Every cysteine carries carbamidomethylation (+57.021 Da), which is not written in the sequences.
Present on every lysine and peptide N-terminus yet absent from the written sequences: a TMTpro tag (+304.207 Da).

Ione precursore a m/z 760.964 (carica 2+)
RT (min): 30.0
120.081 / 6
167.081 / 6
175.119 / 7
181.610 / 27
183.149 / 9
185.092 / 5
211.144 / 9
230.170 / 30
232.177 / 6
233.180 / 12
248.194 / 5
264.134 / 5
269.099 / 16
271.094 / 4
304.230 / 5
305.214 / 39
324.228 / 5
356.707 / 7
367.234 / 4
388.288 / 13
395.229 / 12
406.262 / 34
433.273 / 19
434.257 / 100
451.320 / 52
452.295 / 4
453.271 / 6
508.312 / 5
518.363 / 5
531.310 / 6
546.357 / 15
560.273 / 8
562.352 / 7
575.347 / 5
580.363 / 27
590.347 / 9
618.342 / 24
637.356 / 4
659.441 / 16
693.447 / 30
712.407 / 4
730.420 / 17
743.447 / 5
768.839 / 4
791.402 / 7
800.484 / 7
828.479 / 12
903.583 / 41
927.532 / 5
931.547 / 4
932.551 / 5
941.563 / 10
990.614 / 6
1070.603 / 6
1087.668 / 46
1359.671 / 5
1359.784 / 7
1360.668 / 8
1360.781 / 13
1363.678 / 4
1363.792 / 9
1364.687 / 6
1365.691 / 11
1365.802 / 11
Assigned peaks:
m/z 434.257: b1
m/z 451.320: y1
m/z 1087.668: y7
m/z 903.583: y5
m/z 305.214: cleaved tag
m/z 406.262: a1
m/z 693.447: y3
m/z 580.363: y2
m/z 618.342: b3
m/z 828.479: b5
m/z 395.229: int. PSPL
m/z 941.563: b6
m/z 211.144: int. PL
m/z 590.347: a3
m/z 183.149: int. PL-28
m/z 562.352: y2-18
m/z 800.484: a5
m/z 1070.603: b7
m/z 990.614: y6
m/z 453.271: int. PLLE
m/z 531.310: b2
m/z 167.081: int. PS-18
m/z 324.228: int. PLL
m/z 185.092: int. PS
m/z 508.312: int. PSPLL
m/z 637.356: int. PSPLLE
m/z 452.295: y5^2
Shortlist:
1) EPSPLLEK, firm, 99%
Modified residues: only the fixed ones
Elemental formula: C57[13C]14H119N11[15N]4O20
Theoretical neutral mass: 1519.9107 Da
Share of listed intensity explained: 61%
Source protein: Protein polybromo-1 (PBRM1, Q86U86)
Position in protein: 1300-1307
Protein's organism: Homo sapiens
Measured neutral mass: 1519.913 Da

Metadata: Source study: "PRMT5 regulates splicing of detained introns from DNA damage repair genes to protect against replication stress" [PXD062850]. The biological material was derived from Homo sapiens. Experimental condition: material: Merkel cell carcinoma cells. The peptides come from proteins digested with trypsin. Acquired on Orbitrap Eclipse with HCD.